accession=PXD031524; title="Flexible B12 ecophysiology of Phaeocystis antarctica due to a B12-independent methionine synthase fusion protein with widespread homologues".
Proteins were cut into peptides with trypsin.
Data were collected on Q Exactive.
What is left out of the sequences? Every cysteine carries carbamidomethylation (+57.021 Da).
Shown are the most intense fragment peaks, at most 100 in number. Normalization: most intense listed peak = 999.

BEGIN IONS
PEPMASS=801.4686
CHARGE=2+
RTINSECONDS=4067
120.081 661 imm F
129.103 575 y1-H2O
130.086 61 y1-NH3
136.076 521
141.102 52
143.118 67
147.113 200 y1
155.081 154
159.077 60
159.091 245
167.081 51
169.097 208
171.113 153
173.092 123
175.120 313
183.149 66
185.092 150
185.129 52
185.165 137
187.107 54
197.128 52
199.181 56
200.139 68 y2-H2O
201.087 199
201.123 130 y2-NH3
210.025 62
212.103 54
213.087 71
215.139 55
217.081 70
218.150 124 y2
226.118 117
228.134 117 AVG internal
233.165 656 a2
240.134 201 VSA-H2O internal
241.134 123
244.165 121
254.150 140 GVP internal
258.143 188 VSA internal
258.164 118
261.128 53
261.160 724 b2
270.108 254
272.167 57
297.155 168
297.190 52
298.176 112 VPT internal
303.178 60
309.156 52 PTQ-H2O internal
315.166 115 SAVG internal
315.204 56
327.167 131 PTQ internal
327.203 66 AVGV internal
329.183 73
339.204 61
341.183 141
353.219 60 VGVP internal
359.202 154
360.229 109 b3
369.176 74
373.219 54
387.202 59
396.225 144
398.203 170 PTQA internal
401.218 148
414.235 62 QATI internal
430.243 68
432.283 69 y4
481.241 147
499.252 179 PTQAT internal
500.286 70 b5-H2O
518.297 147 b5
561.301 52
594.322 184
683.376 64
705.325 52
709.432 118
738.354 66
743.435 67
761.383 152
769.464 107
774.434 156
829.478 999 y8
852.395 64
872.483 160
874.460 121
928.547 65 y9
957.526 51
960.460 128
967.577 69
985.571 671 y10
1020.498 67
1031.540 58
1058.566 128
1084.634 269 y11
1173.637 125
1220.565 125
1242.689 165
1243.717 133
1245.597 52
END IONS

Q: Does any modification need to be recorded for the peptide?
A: No, none to report.

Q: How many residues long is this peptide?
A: 16 residues.

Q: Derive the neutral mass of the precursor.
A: 1600.923 Da, from (m/z − 1.00728) × 2.

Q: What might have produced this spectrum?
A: LFVSAVGVPTQATIAK
Match confidence: 0.99